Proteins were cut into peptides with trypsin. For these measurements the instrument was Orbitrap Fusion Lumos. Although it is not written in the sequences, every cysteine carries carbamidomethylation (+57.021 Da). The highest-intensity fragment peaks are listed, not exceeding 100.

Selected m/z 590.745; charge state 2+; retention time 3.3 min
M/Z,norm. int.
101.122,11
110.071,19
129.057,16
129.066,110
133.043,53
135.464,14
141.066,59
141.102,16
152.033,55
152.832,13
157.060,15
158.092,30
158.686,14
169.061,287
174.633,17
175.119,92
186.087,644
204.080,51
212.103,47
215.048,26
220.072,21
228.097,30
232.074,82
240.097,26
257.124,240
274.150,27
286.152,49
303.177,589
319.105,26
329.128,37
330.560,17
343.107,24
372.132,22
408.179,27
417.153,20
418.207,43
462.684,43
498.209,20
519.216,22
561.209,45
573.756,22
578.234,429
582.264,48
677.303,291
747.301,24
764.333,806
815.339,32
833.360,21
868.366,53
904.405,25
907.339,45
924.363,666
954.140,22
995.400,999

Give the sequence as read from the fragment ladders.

The precursor at m/z 590.745 with charge 2+ has a neutral mass of 1179.475 Da.

The y ladder begins at 19.018 (water plus a proton) and is read from the C-terminus:
y1 175.119: +156.101 = R
y2 303.177: +128.058 = Q
y3 418.207: +115.030 = D
y4 578.234: +160.027 = C(+57.02)
y5 677.303: +99.069 = V
y6 764.333: +87.030 = S
y7 924.363: +160.030 = C(+57.02)
y8 995.400: +71.037 = A
Difference between MH+ and the last y ion: 185.08 = a gap (could be A + N, or G + Q, in either order)

From the N-terminus, the b series, with one proton (1.007) as its origin:
b2 186.087: +185.080 = a gap (could be A + N, or G + Q, in either order)
b3 257.124: +71.037 = A
b4 417.153: +160.029 = C(+57.02)

Partial sequence: [185.080]ACSVCDQR.

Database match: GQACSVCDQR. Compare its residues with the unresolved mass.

185.080 = GQ (calculated 185.080)
Peptide mass: 1179.476 Da (calculated).

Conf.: 0.99
Assigned peaks: 175.12 [y1], 303.18 [y2], 418.21 [y3], 578.23 [y4], 677.30 [y5], 764.33 [y6], 924.36 [y7], 462.68 [y7++], 995.40 [y8], 498.21 [y8++], 186.09 [b2], 257.12 [b3], 417.15 [b4], 286.15 [y2-NH3], 561.21 [y4-NH3], 747.30 [y6-NH3], 907.34 [y7-NH3], 169.06 [b2-NH3], 240.10 [b3-NH3], 158.09 [a2], 204.08 [int(AC-CO)], 232.07 [int(AC)], 319.11 [int(ACS)], 133.04 [imm. C(cam)]